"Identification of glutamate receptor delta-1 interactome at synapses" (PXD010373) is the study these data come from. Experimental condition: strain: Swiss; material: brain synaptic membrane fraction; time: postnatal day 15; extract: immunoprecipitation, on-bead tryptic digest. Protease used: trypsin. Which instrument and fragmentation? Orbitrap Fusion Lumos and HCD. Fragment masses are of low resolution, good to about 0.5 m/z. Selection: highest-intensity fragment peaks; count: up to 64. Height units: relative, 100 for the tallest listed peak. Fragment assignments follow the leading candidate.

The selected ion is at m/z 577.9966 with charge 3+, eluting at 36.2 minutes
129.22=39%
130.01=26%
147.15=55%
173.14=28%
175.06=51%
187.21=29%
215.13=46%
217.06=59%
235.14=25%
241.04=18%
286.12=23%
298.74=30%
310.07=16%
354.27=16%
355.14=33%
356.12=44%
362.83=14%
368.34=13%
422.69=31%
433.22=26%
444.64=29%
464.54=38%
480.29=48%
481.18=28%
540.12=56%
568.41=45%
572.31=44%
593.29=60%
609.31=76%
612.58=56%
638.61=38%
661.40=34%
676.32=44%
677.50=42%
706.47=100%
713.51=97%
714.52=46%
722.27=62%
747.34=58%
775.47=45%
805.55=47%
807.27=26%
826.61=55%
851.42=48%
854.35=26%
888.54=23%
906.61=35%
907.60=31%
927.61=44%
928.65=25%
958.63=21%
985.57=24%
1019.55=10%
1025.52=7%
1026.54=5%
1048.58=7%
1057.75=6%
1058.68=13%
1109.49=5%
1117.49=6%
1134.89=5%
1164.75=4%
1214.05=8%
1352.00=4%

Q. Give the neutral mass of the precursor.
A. M = (m/z − 1.00728) × 3 = 1730.968 Da.

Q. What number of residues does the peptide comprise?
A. Its length is 15 residues.

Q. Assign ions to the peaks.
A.
* 147.15 = y1
* 612.58 = y5
* 713.51 = y6
* 826.61 = y7
* 927.61 = y8
* 464.54 = y8^2
* 310.07 = y8^3
* 593.29 = b5
* 706.47 = b6
* 805.55 = b7
* 906.61 = b8
* 1019.55 = b9
* 129.22 = y1-H2O
* 807.27 = y14-H2O^2
* 888.54 = b8-H2O
* 572.31 = p-H2O^3
* 714.52 = y6 M+1
* 928.65 = y8 M+1

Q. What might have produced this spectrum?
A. TRYTALVTLTTQHVK 99%

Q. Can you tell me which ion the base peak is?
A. m/z 706.47, ion b6, the first 6 residues (TRYTAL), charge 1+.

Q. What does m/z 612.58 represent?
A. m/z 612.58: y5, the last 5 residues (TQHVK), charge 1+.

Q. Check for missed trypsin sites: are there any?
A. n = 1; after R2.